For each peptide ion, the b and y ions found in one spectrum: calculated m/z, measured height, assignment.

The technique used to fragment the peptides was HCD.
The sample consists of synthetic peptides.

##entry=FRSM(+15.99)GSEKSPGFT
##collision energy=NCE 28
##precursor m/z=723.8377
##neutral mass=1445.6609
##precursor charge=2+
m/z (Th),intensity,label
267.134,118,y2
421.208,999,y4
508.240,249,y5
513.737,138,b9 2+
590.774,84,b11 2+
650.304,274,y12 2+
664.309,698,b12 2+
811.340,158,b7
939.435,321,b8
1026.467,738,b9
$$$$

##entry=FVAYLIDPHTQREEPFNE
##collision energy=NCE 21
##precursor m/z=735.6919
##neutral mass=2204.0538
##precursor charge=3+
m/z (Th),intensity,label
148.060,10,y1
247.144,455,b2
262.103,17,y2
318.181,170,b3
409.172,2,y3
481.245,62,b4
506.225,62,y4
594.329,72,b5
635.267,5,y5
643.792,13,y10 2+
692.318,635,y11 2+
707.413,31,b6
749.831,75,y12 2+
806.374,219,y13 2+
822.440,70,b7
850.426,15,b14 2+
862.916,267,y14 2+
898.952,2,b15 2+
920.411,4,y7
944.447,279,y15 2+
979.966,999,y16 2+
1029.500,38,y17 2+
1029.508,38,b17 2+
1048.469,5,y8
1149.517,11,y9
1383.629,30,y11
1498.656,9,y12
$$$$

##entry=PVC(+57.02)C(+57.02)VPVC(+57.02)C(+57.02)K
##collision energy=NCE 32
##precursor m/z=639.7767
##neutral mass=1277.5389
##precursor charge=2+
m/z (Th),intensity,label
147.113,69,y1
197.128,273,b2
307.143,148,y2
332.151,15,y5 2+
357.159,348,b3
467.174,368,y3
517.190,172,b4
541.716,51,y8 2+
566.242,48,y4
616.258,110,b5
663.295,999,y5
713.311,19,b6
762.364,163,y6
812.379,104,b7
922.394,124,y7
972.410,93,b8
1082.425,305,y8
1181.493,79,y9
$$$$

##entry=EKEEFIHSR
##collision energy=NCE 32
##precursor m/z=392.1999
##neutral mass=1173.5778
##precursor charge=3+
m/z (Th),intensity,label
175.119,294,y1
200.109,327,y3 2+
256.651,71,y4 2+
258.145,15,b2
262.151,433,y2
330.185,97,y5 2+
394.706,36,y6 2+
399.210,999,y3
457.224,35,b7 2+
459.227,40,y7 2+
512.294,252,y4
523.275,13,y8 2+
659.362,177,y5
663.298,14,b5
788.405,59,y6
917.448,19,y7
$$$$

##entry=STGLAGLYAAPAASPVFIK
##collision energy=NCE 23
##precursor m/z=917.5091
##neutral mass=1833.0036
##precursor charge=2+
m/z (Th),intensity,label
147.113,36,y1
260.197,41,y2
359.193,39,b4
407.265,50,y3
430.230,85,b5
487.251,21,b6
600.335,207,b7
603.386,123,y5
690.419,71,y6
761.456,38,y7
763.398,148,b8
794.958,11,y16 2+
823.469,13,y17 2+
834.436,172,b9
905.473,363,b10
929.545,999,y9
1000.583,450,y10
1071.620,408,y11
1144.600,38,b13
1231.632,45,b14
1234.683,447,y12
1347.767,46,y13
1404.789,143,y14
1427.753,13,b16
1475.826,46,y15
1574.821,14,b17
$$$$

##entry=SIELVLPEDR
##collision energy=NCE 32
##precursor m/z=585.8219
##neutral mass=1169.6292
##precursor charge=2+
m/z (Th),intensity,label
175.119,225,y1
201.123,596,b2
290.146,182,y2
315.166,24,y5 2+
330.166,626,b3
419.188,20,y3
443.250,275,b4
516.241,999,y4
542.318,68,b5
629.325,867,y5
655.403,4,b6
728.394,691,y6
841.478,387,y7
970.520,477,y8
1083.604,2,y9
$$$$